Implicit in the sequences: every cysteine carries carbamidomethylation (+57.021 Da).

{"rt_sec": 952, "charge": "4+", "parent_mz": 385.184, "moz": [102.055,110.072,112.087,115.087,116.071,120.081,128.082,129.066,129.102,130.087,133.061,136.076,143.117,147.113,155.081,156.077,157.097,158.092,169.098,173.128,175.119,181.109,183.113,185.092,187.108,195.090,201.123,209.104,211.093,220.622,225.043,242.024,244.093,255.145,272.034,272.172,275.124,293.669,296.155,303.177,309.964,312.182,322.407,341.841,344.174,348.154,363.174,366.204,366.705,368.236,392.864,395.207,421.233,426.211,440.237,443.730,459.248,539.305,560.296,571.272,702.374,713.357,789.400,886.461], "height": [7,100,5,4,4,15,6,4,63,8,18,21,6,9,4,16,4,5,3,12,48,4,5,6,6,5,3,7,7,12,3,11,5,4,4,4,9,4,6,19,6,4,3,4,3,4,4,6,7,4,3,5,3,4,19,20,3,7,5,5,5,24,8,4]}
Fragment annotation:
Imm-H: 110.072
y(1): 175.119
Imm-Y: 136.076
y(8)^2+: 443.730
y(3): 303.177
y(4): 440.237
y(4)^2+: 220.622
y(7): 789.400
Imm-E: 102.055
int(AH): 209.104
y(5): 539.305
y(8)^3+: 296.155
int(PS): 185.092
y(1)-NH3: 158.092
b(2): 244.093
y(6): 702.374
y(7)^2+: 395.207
Imm-R-NH3: 112.087
int(GA): 129.066
y(9)^3+: 341.841
y(8): 886.461
int(PS-CO): 157.097
int(PSY): 348.154
int(AH-CO): 181.109
Candidate peptides:
* DQEAAHPSYVHGAR: 99%
Modified residues: none; Calculated mass: 1536.7070 Da; Explained intensity: 51%; Bonds covered: 9 of 13; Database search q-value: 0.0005; Measured neutral mass: 1536.707 Da; Order not shown by the fragments: D1-Q2, E3-A5, G12-A13

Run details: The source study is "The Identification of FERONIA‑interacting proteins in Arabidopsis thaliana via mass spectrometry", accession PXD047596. The origin of the sample is Arabidopsis thaliana. The study aims to identify proteins that interact with the receptor-like kinase FERONIA in Arabidopsis thaliana. Proteins were immunoprecipitated from FER-GFP transgenic plants and compared with a GFP control pull-down by mass spectrometry. Digestion: trypsin. Fragmentation by HCD; spectra measured on Q Exactive HF-X.